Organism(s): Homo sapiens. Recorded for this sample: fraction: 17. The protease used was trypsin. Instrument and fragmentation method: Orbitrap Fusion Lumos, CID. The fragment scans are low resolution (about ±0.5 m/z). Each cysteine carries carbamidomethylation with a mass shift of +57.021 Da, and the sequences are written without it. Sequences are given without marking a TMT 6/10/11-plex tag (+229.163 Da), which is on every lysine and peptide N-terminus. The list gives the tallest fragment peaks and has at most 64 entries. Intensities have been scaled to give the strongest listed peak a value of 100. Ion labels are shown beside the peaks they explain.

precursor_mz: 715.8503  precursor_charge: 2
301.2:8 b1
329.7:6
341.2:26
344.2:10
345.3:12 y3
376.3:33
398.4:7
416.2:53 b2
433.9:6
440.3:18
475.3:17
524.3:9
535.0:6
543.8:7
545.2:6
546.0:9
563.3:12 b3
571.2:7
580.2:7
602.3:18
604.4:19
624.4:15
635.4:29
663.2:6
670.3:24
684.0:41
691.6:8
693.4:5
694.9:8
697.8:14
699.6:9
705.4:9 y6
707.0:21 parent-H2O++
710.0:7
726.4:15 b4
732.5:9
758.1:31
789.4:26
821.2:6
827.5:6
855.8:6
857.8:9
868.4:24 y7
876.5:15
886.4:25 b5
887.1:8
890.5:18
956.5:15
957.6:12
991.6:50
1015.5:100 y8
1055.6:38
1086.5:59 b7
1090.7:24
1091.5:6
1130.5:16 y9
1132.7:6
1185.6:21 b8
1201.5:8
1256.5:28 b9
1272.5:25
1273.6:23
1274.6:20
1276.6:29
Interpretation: ADFYCAEVAR
Reliability: 99%
PTMs: only the fixed ones; Formula: C60[13C]4H96N15[15N]O19S; Theoretical neutral mass: 1429.6863 Da; Mass error: -0.2 ppm; Intensity explained: 34%; Backbone bonds with an ion: 8 of 9; Source protein: Coiled-coil domain-containing protein 97 (CCDC97, Q96F63); Residues: 132-141; Measured neutral mass: 1429.686 Da; Stretches of unproven order: A6-E7